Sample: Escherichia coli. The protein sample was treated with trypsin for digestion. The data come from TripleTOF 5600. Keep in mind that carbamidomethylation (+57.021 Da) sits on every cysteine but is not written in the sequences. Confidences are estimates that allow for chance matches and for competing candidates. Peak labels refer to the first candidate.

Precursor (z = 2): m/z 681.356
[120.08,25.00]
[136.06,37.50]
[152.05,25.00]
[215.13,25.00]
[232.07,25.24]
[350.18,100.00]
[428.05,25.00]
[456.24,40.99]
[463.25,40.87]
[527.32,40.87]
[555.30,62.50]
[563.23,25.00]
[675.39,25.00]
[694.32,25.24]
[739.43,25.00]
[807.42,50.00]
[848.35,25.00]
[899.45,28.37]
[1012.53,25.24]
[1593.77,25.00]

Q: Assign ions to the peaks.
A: internal AC 232.07, y3 350.18, b5 456.24, y4 463.25, b6 555.30, y6 694.32, b8 739.43, y7 807.42, b9 899.45, b10 1012.53

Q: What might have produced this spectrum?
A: GDLGLVIACLPYA (fairly confident)